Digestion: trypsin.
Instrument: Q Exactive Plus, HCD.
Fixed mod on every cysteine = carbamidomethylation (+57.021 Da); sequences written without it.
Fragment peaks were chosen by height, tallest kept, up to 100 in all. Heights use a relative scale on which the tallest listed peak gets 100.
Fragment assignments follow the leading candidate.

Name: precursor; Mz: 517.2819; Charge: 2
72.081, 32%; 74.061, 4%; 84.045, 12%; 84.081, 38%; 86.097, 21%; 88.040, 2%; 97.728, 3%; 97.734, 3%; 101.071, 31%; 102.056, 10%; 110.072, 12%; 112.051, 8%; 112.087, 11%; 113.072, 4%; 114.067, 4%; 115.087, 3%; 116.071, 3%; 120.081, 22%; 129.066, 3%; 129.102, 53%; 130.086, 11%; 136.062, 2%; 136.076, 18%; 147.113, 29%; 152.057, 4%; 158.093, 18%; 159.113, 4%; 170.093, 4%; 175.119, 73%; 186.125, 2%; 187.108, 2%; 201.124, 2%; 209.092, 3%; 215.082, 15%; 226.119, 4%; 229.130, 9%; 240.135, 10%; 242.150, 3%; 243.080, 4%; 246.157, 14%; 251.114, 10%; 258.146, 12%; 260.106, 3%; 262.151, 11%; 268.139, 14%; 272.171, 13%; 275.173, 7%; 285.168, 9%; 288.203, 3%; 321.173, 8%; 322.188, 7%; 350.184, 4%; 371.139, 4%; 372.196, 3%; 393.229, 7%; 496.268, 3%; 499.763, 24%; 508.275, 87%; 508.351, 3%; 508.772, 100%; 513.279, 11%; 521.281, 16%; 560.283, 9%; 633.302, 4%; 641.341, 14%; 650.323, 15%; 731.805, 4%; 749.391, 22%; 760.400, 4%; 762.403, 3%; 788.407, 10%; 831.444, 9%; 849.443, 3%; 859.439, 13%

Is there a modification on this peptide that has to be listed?
The answer is no.

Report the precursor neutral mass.
First m/z − 1.00728, then × 2: 1032.549 Da.

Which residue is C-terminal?
Arginine, written R.

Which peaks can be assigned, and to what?
175.119	y1 +R
246.157	y2 +A
393.229	y3 +F
521.281	y4 +Q
650.323	y5 +E
749.391	y6 +V
285.168	b2 +QR
513.279	b4 +VE
641.341	b5 +Q
321.173	b5++
788.407	b6 +F
859.439	b7 +A
158.093	y1-NH3
229.130	y2-NH3
633.302	y5-NH3
268.139	b2-NH3
101.071	a1
831.444	a7
508.275	p-H2O++
508.772	p-NH3++
72.081	imm(V)
84.045	imm(E-H2O)
102.056	imm(E)
112.087	imm(R-NH3)
120.081	imm(F)

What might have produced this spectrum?
- QRVEQFAR (confidence 99%)

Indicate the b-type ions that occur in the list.
b2, b4, b5, b6 and b7.

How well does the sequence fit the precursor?
The m/z should be 517.2805 in theory, so the error is +2.7 ppm.

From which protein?
Serine hydroxymethyltransferase, mitochondrial (SHMT2, P34897), residues 487 to 494.

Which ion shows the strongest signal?
What appears at m/z 508.772 is p-NH3++, namely the whole peptide after loss of ammonia.